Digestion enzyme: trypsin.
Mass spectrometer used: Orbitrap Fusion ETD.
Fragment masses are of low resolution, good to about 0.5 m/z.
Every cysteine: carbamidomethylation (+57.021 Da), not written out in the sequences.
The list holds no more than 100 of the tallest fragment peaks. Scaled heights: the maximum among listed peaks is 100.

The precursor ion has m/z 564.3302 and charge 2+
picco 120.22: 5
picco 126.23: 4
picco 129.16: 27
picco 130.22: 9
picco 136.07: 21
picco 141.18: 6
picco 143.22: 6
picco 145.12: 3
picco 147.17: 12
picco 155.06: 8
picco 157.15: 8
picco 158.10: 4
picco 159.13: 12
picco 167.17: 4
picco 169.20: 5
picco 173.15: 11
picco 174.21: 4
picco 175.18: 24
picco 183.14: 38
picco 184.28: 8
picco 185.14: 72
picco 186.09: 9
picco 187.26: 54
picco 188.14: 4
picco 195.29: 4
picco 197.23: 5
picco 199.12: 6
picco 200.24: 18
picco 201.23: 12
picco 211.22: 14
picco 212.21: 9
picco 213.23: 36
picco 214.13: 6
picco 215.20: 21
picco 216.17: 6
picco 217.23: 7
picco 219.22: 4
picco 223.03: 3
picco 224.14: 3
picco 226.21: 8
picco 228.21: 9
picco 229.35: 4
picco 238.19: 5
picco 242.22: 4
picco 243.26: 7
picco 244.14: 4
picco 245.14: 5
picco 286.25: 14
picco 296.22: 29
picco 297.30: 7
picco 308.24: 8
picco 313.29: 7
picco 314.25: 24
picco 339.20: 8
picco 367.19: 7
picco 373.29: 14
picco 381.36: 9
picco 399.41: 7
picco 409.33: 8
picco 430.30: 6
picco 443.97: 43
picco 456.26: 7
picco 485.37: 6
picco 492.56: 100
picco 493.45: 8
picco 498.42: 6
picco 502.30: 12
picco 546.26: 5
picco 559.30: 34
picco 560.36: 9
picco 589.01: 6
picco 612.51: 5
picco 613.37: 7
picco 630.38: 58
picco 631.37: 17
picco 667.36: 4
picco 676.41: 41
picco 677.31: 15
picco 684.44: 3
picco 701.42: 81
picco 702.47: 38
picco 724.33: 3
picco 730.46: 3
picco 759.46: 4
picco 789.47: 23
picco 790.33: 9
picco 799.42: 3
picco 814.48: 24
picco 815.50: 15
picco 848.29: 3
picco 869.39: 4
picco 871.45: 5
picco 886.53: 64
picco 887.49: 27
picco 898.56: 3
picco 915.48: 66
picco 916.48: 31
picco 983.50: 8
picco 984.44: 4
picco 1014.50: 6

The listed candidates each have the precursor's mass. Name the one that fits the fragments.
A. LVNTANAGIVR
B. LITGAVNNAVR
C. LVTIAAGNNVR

Option C.

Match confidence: confident
Peak labels:
ion	m/z
y1-H2O+	157.15
y1+	175.18
a2+	185.14
b2+	213.23
a3+	286.25
b3-H2O+	296.22
b3+	314.25
a4+	399.41
b4-H2O+	409.33
y4-NH3+	485.37
b5+	498.42
y4+	502.30
y5+	559.30
y5+ M+1	560.36
y6-NH3+	613.37
y6+	630.38
y6+ M+1	631.37
y7-NH3+	684.44
y7+	701.42
y7+ M+1	702.47
y8+	814.48
y8+ M+1	815.50
y9-NH3+	898.56
y9+	915.48
y9+ M+1	916.48